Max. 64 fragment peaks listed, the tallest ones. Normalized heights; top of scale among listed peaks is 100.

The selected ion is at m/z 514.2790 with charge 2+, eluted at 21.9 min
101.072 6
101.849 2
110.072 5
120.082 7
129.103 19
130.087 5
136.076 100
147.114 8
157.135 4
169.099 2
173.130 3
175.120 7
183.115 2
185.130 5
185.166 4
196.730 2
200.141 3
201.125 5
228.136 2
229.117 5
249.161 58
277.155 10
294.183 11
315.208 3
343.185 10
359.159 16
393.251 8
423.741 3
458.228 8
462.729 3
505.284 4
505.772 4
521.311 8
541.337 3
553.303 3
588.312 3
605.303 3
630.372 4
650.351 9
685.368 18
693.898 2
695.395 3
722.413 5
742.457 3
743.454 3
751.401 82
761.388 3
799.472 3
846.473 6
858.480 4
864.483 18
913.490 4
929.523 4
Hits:
1. YLTEQVFK (prob. 0.99)
Modified residues: none
Formula: C49H74N10O14
Monoisotopic mass: 1026.5386 Da
Mass error: +4.7 ppm
Share of listed intensity explained: 75%
Organism: Acididesulfobacillus acetoxydans
Observed mass: 1026.543 Da
Labelled peaks: 147.11 = y1, 294.18 = y2, 393.25 = y3, 521.31 = y4, 650.35 = y5, 751.40 = y6, 864.48 = y7, 277.16 = b2, 129.10 = y1-H2O, 130.09 = y1-NH3, 846.47 = y7-H2O, 423.74 = y7-H2O++, 249.16 = a2, 505.77 = precursor-NH3++, 200.14 = QV-CO internal, 228.14 = QV internal, 359.16 = TEQ internal, 458.23 = TEQV internal, 101.07 = Q immonium, 120.08 = F immonium, 136.08 = Y immonium

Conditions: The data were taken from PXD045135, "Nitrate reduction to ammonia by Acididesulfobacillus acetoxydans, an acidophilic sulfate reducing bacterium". Species sampled: Acididesulfobacillus acetoxydans. Sample conditions: strain: DSM 29876; material: cells; medium: anoxic basal medium with glycerol and yeast extract; time: mid-exponential phase; treatment: sulfate as electron acceptor (20 mM sulfate). Protein cleavage by trypsin. MS instrument: Orbitrap Exploris 480 | fragmentation: HCD.